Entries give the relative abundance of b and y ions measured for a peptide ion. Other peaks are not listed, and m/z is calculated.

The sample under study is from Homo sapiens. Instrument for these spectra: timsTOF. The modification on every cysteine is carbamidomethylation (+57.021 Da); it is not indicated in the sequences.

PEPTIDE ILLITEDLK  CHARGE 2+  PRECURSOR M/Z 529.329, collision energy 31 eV
227.175 15 b2
260.197 9 y2
340.259 29 b3
375.224 13 y3
453.344 27 b4
504.266 6 y4
554.391 15 b5
605.314 52 y5
718.398 68 y6
798.461 9 b7
831.482 100 y7
944.566 33 y8

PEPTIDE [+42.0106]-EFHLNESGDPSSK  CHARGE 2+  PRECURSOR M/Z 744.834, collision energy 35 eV
319.129 8 b2
418.230 100 y4
456.188 24 b3
533.257 23 y5
569.272 16 b4
590.278 11 y6
677.310 27 y7
806.353 9 y8
812.357 14 b6
920.396 27 y9
956.411 15 b8
1033.480 10 y10
1071.438 27 b9
1170.539 24 y11
1255.523 14 b11
1342.555 10 b12

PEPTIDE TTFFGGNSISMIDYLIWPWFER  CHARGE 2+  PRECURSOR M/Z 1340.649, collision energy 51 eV
725.325 39 b7
734.362 100 y5
920.441 31 y6
1033.525 59 y7
1256.598 37 b12
1424.700 38 y10

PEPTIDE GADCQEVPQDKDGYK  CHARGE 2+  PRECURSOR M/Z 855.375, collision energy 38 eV
532.182 100 b5
610.320 73 y5
760.293 28 b7
950.458 62 y8
1049.526 80 y9

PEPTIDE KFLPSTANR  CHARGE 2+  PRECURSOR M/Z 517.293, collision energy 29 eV
276.171 7 b2
389.255 46 b3
461.247 21 y4
548.279 14 y5
645.331 100 y6
758.416 27 y7
859.467 6 b8
905.484 42 y8

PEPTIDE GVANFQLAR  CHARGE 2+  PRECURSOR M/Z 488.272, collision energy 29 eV
228.134 40 b3
342.177 17 b4
359.240 14 y3
487.299 26 y4
489.246 13 b5
617.304 15 b6
634.367 25 y5
730.388 11 b7
748.410 100 y6

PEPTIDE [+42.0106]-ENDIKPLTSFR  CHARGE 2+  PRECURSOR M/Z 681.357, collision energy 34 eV
322.187 65 y2
401.130 31 b3
510.267 23 y4
514.214 48 b4
623.351 36 y5
720.404 100 y6
848.499 35 y7
953.494 41 b8
961.583 36 y8
1040.526 30 b9
1076.610 69 y9

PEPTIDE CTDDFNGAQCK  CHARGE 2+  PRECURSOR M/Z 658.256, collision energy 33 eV
262.086 45 b2
307.143 46 y2
377.113 30 b3
435.202 18 y3
492.139 27 b4
506.239 30 y4
563.261 72 y5
639.208 21 b5
677.304 100 y6
824.372 15 y7
939.399 54 y8
1009.368 11 b9
1054.426 63 y9
1155.474 29 y10
1169.399 27 b10

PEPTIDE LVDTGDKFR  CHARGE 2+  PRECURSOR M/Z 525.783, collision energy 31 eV
322.187 5 y2
328.187 16 b3
429.234 17 b4
450.282 25 y3
565.309 12 y4
622.331 32 y5
723.378 18 y6
838.405 100 y7
937.474 9 y8